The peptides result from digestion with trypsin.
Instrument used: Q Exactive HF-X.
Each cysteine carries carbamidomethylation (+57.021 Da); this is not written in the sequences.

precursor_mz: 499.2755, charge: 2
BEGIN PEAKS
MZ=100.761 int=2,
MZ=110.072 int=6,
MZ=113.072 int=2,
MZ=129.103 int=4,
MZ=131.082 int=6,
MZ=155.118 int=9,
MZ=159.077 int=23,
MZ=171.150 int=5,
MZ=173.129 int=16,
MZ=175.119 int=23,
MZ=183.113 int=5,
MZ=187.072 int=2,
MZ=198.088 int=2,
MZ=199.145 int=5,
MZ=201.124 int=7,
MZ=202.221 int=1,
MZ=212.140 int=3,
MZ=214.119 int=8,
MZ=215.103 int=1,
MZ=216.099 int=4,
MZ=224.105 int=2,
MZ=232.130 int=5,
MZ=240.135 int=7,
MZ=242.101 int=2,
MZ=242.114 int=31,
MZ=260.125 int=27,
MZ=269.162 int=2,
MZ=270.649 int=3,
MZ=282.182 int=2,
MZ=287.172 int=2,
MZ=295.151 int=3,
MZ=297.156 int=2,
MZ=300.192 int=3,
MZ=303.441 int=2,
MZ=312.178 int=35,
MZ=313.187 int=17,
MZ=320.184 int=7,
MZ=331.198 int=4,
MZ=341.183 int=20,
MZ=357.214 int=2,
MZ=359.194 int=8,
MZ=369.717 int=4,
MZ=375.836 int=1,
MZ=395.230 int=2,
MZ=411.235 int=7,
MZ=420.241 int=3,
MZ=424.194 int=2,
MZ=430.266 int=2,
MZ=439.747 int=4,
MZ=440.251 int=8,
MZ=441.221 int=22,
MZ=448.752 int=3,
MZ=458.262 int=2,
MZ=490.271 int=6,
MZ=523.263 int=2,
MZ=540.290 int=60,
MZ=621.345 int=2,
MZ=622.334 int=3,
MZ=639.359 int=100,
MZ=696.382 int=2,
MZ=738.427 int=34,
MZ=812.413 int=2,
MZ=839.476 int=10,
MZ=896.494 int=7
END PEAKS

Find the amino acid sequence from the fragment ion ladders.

The precursor, m/z 499.2755 with charge state 2+, has neutral mass 996.536 Da.

The y series is read from the C-terminus and starts from water plus a proton (19.018):
y1 175.119: +156.101 = R
y2 312.178: +137.059 = H
y3 441.221: +129.043 = E
y4 540.290: +99.069 = V
y5 639.359: +99.069 = V
y6 738.427: +99.068 = V
y7 839.476: +101.049 = T
y8 896.494: +57.018 = G
Last y ion to MH+: 101.05 = T

The b series goes from the N-terminus, and its starting value is a proton (1.007):
b2 159.077: +158.070 = a mass that would fit A + S, or G + T
b3 260.125: +101.048 = T
b4 359.194: +99.069 = V
b5 458.262: +99.068 = V

TGTVVVEHR, calculated mass 996.535 Da, is the peptide that was matched.

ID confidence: 99%
Labelled peaks: {"175.119": "y1 +R", "312.178": "y2 +H", "441.221": "y3 +E", "540.290": "y4 +V", "270.649": "y4^2+", "639.359": "y5 +V", "320.184": "y5^2+", "738.427": "y6 +V", "369.717": "y6^2+", "839.476": "y7 +T", "420.241": "y7^2+", "896.494": "y8 +G", "448.752": "y8^2+", "159.077": "b2 +TG", "260.125": "b3 +T", "359.194": "b4 +V", "458.262": "b5 +V", "295.151": "y2-NH3", "424.194": "y3-NH3", "523.263": "y4-NH3", "621.345": "y5-H2O", "622.334": "y5-NH3", "411.235": "y7-H2O^2+", "439.747": "y8-H2O^2+", "242.114": "b3-H2O", "341.183": "b4-H2O", "440.251": "b5-H2O", "131.082": "a2", "232.130": "a3", "331.198": "a4", "430.266": "a5", "490.271": "parent-H2O^2+", "171.150": "internal VV-CO", "173.129": "internal TV-CO", "183.113": "internal TV-H2O", "199.145": "internal VV", "201.124": "internal TV", "282.182": "internal TVV-H2O", "300.192": "internal TVV", "357.214": "internal GTVV", "110.072": "immonium H"}